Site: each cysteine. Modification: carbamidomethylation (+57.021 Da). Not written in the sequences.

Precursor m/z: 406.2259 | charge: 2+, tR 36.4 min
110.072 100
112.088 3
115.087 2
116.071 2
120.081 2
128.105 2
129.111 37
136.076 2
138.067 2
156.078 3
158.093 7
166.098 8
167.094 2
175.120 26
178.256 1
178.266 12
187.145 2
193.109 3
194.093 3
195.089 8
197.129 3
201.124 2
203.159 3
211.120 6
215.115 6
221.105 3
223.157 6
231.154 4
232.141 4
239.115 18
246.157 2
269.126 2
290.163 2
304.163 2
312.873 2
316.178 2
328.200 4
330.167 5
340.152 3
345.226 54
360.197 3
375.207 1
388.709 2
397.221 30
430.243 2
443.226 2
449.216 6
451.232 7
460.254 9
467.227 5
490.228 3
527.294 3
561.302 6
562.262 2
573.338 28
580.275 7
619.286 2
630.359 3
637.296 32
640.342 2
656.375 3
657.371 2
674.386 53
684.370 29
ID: HTLDIGR
Estimated confidence: near certain
Molecular formula: C34H58N12O11
Calculated mass: 810.4348 Da
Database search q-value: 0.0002
Species: Rhizobium etli
Measured neutral mass: 810.437 Da
Labelled peaks: Imm-H (110.072) | Imm-R-NH3 (112.088) | y1-NH3 (158.093) | y1 (175.120) | a2 (211.120) | y2-NH3 (215.115) | b2-H2O (221.105) | y2 (232.141) | b2 (239.115) | y3-NH3 (328.200) | int TLD (330.167) | y3 (345.226) | precursor-H2O^2 (397.221) | y4-NH3 (443.226) | b4-H2O (449.216) | y4 (460.254) | b4 (467.227) | y5 (573.338) | y6-H2O (656.375) | y6 (674.386)

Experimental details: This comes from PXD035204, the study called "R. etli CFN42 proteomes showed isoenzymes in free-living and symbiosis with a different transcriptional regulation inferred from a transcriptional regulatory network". Species of origin: Rhizobium etli CFN 42. Experimental condition: strain: CFN42; material: bacteroids from root nodules; setting: symbiosis with Phaseolus vulgaris; time: 18 days post-inoculation. Enzymatic digestion was performed using trypsin. Instrument = LTQ; fragmentation = HCD.